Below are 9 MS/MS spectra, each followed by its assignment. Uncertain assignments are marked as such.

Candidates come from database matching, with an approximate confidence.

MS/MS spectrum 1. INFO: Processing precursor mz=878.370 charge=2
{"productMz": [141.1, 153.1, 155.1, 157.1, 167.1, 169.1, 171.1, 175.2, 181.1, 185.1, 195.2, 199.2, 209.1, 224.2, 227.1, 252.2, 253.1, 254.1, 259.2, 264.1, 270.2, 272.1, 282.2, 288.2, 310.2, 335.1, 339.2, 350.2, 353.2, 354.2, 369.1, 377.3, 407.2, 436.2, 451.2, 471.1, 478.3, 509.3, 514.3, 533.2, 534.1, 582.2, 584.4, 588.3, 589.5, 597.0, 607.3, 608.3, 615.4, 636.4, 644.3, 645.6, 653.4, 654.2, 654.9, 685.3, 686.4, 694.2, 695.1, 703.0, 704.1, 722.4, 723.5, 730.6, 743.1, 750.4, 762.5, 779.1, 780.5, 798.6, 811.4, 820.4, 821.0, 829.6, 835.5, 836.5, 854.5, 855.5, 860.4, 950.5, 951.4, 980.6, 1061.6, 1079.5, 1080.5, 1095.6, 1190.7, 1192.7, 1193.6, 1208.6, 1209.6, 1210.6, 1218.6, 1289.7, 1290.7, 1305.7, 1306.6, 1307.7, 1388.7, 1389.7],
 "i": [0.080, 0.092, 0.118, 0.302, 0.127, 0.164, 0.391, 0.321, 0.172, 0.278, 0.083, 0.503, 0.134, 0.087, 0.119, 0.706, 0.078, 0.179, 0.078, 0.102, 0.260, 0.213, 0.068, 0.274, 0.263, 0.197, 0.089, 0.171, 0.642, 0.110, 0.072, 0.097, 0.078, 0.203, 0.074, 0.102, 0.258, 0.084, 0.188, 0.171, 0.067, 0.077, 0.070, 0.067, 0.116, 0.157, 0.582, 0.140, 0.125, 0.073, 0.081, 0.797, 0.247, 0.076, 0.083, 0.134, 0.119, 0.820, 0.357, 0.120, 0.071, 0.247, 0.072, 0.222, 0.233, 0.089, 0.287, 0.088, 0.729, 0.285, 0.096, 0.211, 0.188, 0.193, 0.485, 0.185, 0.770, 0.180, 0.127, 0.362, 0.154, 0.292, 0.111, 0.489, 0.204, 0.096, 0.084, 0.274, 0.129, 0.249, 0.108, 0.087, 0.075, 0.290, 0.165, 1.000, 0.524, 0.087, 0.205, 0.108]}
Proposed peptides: {"TPAT(ph)PEEDLDETTTR": "98%"}
Cleavages seen: 12 of 14
What each peak is: {"y1": 175.2, "y3": 377.3, "y4": 478.3, "y5": 607.3, "y6": 722.4, "y7": 835.5, "y8": 950.5, "y9": 1079.5, "y10": 1208.6, "y11": 1305.7, "y11++": 653.4, "b2": 199.2, "b3": 270.2, "b4": 451.2, "y1-H2O": 157.1, "y2-NH3": 259.2, "y9-H2O": 1061.6, "y12-H3PO4": 1388.7, "b2-H2O": 181.1, "b3-H2O": 252.2, "b4-H3PO4": 353.2, "a2": 171.1, "precursor-H3PO4++": 829.6, "b4-H3PO4 isotope": 354.2, "y5 isotope": 608.3, "y6 isotope": 723.5, "y7 isotope": 836.5, "y8 isotope": 951.4, "y9 isotope": 1080.5, "y10 isotope": 1209.6, "y11 isotope": 1306.6, "y12-H3PO4 isotope": 1389.7}

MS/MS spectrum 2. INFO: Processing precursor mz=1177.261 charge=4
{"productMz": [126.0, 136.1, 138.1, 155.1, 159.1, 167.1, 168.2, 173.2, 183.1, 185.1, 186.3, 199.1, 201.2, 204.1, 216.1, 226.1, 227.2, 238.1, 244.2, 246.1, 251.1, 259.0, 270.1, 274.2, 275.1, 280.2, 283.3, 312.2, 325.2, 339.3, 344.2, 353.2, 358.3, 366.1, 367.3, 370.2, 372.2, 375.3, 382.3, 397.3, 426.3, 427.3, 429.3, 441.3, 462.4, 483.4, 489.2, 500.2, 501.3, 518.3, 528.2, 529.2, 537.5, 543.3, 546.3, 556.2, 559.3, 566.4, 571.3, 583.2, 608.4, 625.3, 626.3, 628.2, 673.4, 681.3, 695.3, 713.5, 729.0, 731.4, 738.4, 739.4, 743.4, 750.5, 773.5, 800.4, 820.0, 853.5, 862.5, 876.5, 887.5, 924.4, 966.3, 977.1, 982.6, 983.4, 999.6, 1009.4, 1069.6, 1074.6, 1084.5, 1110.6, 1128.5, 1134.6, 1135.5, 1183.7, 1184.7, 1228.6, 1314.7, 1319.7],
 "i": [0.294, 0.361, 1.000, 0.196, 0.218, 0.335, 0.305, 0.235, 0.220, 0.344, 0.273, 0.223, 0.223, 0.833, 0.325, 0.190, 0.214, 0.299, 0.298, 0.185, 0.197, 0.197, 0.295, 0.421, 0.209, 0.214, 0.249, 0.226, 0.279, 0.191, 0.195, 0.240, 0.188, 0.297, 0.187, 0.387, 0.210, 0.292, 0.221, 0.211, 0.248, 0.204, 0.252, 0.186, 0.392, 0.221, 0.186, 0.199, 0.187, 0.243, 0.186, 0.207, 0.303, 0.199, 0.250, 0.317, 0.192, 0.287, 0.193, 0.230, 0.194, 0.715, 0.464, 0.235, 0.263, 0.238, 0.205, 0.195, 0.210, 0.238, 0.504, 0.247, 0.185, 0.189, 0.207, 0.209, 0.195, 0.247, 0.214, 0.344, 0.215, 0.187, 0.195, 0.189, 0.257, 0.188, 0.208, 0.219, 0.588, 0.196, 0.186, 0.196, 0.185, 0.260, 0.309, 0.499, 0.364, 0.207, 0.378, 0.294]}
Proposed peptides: unassigned

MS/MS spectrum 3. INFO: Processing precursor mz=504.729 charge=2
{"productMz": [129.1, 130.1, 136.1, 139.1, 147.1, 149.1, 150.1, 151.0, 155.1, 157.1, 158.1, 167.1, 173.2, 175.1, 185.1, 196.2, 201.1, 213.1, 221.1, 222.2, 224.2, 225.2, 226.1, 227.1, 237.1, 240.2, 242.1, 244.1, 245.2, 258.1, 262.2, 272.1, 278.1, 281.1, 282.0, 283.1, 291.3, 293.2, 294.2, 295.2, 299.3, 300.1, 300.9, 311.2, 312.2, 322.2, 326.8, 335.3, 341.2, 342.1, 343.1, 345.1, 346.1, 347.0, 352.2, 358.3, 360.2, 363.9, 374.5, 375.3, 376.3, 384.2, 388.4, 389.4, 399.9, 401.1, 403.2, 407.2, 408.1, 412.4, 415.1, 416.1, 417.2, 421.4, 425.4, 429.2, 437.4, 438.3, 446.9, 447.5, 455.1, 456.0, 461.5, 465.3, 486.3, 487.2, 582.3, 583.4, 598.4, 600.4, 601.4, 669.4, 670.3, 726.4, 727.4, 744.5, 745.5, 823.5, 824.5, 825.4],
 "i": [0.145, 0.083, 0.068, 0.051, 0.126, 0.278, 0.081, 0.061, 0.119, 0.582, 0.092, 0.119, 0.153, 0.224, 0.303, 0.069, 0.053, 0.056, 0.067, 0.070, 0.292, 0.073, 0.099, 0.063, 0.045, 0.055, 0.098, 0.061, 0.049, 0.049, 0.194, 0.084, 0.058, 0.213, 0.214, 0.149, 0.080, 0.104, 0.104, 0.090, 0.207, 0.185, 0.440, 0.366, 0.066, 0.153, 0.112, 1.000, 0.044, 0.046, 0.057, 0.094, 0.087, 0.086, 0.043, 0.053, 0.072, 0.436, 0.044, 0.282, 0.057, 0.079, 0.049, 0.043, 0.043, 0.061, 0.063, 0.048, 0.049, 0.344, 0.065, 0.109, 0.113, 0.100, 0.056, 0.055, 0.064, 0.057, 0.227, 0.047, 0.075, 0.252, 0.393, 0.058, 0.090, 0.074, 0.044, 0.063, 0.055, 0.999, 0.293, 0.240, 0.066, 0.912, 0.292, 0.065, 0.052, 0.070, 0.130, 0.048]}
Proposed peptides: {"SPGS(ph)PQLSR": "99%"}
Cleavages seen: 7 of 8
What each peak is: {"y1": 175.1, "y2": 262.2, "y3": 375.3, "y5": 600.4, "y5++": 300.9, "y7": 824.5, "y8++": 461.5, "b2": 185.1, "b3": 242.1, "y2-H2O": 244.1, "y4-NH3": 486.3, "y5-H2O": 582.3, "y5-NH3": 583.4, "y6-H3PO4": 669.4, "y6-H3PO4++": 335.3, "y7-H3PO4": 726.4, "y7-H3PO4++": 363.9, "y8-H3PO4": 823.5, "y8-H3PO4++": 412.4, "b2-H2O": 167.1, "b3-H2O": 224.2, "b4-H3PO4": 311.2, "a2": 157.1, "precursor-H3PO4++": 456.0, "y3 isotope": 376.3, "y5 isotope": 601.4, "y6-H3PO4 isotope": 670.3, "y7-H3PO4 isotope": 727.4, "y7 isotope": 825.4}

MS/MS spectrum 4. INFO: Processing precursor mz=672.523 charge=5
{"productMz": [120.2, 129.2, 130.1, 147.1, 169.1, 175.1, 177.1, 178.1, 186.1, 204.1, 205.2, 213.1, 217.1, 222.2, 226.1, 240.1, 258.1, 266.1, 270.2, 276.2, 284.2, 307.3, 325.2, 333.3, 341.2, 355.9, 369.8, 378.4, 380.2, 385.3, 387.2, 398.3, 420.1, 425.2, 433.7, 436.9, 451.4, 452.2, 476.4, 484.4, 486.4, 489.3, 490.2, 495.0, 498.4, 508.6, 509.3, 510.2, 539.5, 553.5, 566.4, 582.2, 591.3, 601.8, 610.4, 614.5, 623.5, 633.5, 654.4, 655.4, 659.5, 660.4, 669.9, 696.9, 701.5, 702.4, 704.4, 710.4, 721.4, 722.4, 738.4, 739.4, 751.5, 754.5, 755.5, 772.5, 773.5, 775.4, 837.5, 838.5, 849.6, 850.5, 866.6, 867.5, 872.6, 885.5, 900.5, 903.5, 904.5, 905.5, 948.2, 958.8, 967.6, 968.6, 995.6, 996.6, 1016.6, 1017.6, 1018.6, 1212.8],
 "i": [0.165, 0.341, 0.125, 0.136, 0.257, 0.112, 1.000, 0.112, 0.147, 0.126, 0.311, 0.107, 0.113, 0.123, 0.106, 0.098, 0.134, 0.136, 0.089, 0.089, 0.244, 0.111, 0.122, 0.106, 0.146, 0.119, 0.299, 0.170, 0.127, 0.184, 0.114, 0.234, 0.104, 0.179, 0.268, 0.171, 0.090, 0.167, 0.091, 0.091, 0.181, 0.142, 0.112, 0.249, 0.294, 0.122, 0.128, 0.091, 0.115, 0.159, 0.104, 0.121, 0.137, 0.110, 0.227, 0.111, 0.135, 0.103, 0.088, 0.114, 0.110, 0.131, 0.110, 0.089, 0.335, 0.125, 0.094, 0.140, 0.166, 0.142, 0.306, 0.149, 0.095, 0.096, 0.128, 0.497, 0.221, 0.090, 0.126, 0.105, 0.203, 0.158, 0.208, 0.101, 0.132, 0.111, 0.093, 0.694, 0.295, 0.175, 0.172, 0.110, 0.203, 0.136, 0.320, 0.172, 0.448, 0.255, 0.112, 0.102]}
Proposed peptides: {"GFQPS(ph)RPTAQQEPDGKPASSPVIMASQTTHK": "40%", "GFQPSRPTAQQEPDGKPASS(ph)PVIMASQTTHK": "25%", "GFQPSRPT(ph)AQQEPDGKPASSPVIMASQTTHK": "25%", "GFQPSRPTAQQEPDGKPAS(ph)SPVIMASQTTHK": "5%"}
What each peak is, assuming the first: {"y1": 147.1, "y2": 284.2, "y3": 385.3, "y4": 486.4, "y5": 614.5, "y6": 701.5, "y7": 772.5, "y8": 903.5, "y9": 1016.6, "y11": 1212.8, "b2": 205.2, "b3": 333.3, "b8++": 476.4, "y1-H2O": 129.2, "y8-H2O": 885.5, "a2": 177.1, "b6-H3PO4 or b12-H3PO4++": 655.4, "imm(F)": 120.2, "y6 isotope": 702.4, "y7 isotope": 773.5, "y8 isotope": 904.5, "y9 isotope": 1017.6}

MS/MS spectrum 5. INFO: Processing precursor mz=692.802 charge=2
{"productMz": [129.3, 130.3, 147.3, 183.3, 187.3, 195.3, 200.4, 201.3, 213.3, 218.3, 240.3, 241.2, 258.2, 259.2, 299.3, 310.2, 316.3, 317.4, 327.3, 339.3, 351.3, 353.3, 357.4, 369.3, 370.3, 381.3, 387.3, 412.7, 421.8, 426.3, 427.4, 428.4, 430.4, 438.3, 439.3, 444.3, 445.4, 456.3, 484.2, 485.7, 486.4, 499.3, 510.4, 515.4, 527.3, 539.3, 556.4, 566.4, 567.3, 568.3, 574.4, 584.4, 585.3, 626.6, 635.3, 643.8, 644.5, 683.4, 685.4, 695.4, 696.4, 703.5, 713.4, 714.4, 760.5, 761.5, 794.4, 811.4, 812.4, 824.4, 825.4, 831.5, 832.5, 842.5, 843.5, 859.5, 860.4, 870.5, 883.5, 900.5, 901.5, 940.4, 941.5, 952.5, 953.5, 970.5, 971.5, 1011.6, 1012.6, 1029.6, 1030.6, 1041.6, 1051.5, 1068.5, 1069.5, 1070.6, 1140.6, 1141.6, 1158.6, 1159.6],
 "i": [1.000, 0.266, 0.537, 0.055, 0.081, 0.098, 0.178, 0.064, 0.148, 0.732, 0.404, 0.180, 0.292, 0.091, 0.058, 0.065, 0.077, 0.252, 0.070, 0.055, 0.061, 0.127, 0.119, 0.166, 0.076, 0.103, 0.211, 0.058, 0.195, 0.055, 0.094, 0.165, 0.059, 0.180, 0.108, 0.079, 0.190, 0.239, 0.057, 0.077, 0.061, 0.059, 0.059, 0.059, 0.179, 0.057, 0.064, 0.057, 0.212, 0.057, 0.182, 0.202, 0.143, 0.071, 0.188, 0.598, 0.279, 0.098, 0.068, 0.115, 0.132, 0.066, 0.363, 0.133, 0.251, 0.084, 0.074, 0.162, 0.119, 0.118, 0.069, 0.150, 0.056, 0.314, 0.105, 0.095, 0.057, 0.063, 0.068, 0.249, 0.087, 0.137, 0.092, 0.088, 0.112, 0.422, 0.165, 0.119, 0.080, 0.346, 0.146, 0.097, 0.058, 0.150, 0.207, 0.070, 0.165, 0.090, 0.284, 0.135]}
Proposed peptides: {"KAVQEEGAS(ph)EEK": "95%"}
Cleavages seen: 6 of 11
What each peak is: {"y1": 147.3, "b2": 200.4, "b3": 299.3, "b4": 427.4, "b5": 556.4, "b6": 685.4, "y1-H2O": 129.3, "y2-H2O": 258.2, "y3-H2O": 387.3, "y11-H3PO4": 1158.6, "b2-NH3": 183.3, "b5-NH3": 539.3, "b10-H3PO4": 1011.6, "b11-H3PO4": 1140.6, "precursor-H3PO4++": 643.8, "b10-H3PO4 isotope": 1012.6, "b11-H3PO4 isotope": 1141.6, "y11-H3PO4 isotope": 1159.6}

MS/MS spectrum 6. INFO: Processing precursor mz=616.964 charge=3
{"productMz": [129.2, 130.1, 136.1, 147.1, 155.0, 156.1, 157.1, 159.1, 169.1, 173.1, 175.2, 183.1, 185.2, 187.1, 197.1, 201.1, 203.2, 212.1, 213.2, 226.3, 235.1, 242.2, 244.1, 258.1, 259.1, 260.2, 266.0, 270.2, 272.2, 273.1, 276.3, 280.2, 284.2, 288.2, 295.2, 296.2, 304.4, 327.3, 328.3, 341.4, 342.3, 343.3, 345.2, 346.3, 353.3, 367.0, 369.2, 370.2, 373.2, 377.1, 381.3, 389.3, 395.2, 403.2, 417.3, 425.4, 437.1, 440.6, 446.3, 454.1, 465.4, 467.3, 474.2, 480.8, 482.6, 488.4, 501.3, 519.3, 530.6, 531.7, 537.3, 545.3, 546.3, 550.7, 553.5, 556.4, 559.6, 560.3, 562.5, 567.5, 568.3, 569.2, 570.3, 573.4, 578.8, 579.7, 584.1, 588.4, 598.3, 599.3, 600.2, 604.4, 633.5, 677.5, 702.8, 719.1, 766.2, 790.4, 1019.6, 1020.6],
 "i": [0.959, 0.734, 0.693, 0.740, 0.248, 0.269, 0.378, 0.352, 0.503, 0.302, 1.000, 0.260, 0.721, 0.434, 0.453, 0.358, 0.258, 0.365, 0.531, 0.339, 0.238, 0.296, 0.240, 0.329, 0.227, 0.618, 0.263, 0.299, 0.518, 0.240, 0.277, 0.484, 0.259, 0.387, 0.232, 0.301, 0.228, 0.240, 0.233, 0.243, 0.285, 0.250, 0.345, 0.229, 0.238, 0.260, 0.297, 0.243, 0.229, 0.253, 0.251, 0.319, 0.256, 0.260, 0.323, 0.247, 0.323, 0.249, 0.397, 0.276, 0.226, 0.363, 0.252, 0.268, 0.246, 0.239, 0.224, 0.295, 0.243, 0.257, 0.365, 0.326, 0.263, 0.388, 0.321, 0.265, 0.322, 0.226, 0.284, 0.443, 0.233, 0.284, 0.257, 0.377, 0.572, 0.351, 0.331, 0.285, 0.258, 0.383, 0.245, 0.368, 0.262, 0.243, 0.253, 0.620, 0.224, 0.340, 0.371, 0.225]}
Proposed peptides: {"DSLT(ph)PVHGTAADSASVLK": "85%", "DS(ph)LTPVHGTAADSASVLK": "10%"}
Cleavages seen: 8 of 17
What each peak is, assuming the first: {"y1": 147.1, "y2": 260.2, "y4": 446.3, "y6": 604.4, "y8": 790.4, "y11": 1019.6, "y12++": 578.8, "b2": 203.2, "y2-H2O": 242.2, "b8-H3PO4++": 395.2, "a3": 288.2, "precursor-H3PO4+++": 584.1, "y11 isotope": 1020.6}

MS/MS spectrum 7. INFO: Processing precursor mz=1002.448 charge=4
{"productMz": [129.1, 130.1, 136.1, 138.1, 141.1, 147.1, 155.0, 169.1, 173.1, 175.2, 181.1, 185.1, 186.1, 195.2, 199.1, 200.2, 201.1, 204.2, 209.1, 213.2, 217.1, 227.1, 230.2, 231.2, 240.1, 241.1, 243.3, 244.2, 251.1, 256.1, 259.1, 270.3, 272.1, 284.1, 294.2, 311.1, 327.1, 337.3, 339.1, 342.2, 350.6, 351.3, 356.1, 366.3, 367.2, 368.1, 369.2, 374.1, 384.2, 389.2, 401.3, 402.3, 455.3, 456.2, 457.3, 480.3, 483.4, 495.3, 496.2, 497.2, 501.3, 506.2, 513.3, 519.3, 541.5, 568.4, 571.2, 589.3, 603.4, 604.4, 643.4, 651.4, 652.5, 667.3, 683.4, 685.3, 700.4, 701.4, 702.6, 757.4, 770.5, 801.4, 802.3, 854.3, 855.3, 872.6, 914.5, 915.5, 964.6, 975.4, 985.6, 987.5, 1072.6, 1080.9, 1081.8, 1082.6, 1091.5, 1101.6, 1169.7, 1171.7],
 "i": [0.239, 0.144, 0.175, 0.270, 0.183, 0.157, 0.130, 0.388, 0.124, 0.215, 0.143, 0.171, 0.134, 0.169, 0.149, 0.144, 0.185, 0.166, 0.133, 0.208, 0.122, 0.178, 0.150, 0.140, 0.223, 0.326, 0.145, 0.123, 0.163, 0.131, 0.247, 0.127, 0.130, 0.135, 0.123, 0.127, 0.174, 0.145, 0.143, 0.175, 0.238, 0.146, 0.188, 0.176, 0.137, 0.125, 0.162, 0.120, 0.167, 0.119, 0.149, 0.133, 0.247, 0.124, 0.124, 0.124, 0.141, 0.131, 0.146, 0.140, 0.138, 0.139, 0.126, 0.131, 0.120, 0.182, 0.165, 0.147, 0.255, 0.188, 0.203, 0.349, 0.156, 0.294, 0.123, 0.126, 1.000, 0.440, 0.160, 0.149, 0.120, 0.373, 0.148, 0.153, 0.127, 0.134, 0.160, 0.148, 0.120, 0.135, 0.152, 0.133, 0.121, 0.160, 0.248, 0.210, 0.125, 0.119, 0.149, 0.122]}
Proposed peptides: none found

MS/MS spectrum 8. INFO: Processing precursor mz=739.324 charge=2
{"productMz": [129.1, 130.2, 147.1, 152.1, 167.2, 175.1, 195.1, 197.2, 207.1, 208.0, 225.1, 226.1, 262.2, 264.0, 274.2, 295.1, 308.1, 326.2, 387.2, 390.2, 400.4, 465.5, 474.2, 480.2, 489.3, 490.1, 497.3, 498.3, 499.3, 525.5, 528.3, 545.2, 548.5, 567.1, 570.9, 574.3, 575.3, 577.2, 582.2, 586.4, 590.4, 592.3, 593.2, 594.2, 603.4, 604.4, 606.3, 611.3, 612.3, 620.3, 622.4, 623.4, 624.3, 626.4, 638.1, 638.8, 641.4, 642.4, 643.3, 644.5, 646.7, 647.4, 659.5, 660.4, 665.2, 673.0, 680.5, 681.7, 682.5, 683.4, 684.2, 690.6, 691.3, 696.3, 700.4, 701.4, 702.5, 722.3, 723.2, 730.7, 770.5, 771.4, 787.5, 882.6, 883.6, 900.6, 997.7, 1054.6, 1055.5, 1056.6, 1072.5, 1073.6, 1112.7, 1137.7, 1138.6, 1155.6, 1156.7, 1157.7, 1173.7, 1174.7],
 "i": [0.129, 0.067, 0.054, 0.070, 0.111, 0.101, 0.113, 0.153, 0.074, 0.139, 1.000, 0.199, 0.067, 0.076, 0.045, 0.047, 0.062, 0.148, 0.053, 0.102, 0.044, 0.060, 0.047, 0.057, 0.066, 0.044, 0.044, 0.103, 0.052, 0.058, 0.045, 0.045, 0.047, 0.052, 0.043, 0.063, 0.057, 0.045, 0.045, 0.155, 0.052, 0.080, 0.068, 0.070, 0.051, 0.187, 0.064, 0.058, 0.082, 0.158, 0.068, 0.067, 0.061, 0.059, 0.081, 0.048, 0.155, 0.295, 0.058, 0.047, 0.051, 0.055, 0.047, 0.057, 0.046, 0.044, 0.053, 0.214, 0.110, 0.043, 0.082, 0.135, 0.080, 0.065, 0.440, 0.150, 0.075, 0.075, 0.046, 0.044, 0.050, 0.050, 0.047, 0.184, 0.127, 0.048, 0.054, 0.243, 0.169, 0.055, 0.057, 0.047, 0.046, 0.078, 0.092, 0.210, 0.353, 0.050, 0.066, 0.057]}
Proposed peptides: {"SHTGDLS(ph)PNVQSR": "98%"}
Cleavages seen: 9 of 12
What each peak is: {"y1": 175.1, "y2": 262.2, "y3": 390.2, "y4": 489.3, "y6": 700.4, "b2": 225.1, "b3": 326.2, "b5": 498.3, "b6": 611.3, "y5-NH3": 586.4, "y8-H3PO4": 882.6, "y9-H3PO4": 997.7, "y10-H3PO4": 1054.6, "y11-H3PO4": 1155.6, "b2-H2O": 207.1, "b3-H2O": 308.1, "b5-H2O": 480.2, "b7-H3PO4": 680.5, "a2": 197.2, "precursor-H3PO4++": 690.6, "y6 isotope": 701.4, "y8-H3PO4 isotope": 883.6, "y10-H3PO4 isotope": 1055.5}

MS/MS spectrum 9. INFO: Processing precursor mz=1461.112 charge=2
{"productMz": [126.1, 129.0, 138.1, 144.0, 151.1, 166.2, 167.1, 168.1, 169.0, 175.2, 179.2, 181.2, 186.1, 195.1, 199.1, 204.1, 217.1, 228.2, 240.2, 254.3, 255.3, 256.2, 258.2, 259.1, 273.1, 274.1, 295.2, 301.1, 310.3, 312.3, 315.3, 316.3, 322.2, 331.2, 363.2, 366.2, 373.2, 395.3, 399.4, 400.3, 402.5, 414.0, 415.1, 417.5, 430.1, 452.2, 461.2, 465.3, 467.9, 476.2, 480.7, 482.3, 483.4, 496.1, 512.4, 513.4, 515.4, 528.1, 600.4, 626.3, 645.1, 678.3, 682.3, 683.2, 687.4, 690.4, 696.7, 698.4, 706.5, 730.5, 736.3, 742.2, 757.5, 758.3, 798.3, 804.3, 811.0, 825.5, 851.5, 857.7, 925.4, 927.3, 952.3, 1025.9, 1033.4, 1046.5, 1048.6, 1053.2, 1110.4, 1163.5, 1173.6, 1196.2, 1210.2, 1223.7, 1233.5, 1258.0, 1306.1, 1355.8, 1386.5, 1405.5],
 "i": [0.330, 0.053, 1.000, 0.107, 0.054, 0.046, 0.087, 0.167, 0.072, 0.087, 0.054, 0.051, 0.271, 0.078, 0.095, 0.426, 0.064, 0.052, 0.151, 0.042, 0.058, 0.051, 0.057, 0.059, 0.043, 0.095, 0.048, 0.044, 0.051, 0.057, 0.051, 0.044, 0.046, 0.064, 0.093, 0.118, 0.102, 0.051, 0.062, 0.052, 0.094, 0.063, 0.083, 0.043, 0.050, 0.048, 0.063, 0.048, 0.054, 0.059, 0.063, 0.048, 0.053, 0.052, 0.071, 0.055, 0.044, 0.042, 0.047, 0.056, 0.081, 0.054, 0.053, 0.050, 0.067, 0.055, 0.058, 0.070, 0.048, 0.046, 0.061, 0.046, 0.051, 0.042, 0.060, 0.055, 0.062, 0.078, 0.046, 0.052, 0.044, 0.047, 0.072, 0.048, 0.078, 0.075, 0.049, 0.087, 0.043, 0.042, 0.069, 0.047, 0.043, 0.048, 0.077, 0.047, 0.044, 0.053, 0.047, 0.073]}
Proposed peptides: no confident match

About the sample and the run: Species: Mus musculus. MS/MS acquired on Orbitrap Fusion Lumos. Fragments were measured at unit resolution, so match them within 0.5 m/z.